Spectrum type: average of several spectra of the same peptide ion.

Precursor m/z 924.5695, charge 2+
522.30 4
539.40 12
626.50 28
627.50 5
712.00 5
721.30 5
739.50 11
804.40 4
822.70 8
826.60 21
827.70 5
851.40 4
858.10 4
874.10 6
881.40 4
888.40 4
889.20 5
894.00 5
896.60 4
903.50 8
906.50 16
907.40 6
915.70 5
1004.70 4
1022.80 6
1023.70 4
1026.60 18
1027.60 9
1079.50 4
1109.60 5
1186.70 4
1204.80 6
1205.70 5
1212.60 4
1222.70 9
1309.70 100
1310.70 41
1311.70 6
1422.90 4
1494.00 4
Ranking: {"LQIALPSVTVSLPLLQR": 0.99}
Modified residues: none; Molecular formula: C85H150N22O23; Calculated monoisotopic mass: 1847.1244 Da; Matched intensity: 82%
Fragment ions:
- 522.30: b5-NH3
- 539.40: b5
- 626.50: y5
- 627.50: y5 iso1
- 712.00: y13++
- 739.50: y6
- 822.70: b8
- 826.60: y7
- 827.70: y7 iso1
- 906.50: b9-NH3
- 907.40: b9-NH3 iso1
- 915.70: precursor-H2O++
- 1004.70: b10-H2O
- 1022.80: b10
- 1023.70: b10 iso1
- 1026.60: y9
- 1027.60: y9 iso1
- 1109.60: b11
- 1204.80: b12-H2O
- 1222.70: b12
- 1309.70: y12
- 1310.70: y12 iso1
- 1422.90: y13
- 1494.00: y14

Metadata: The sample material stems from Schizosaccharomyces pombe. The method of fragmentation was CID. Fragment tolerance: 0.5 m/z.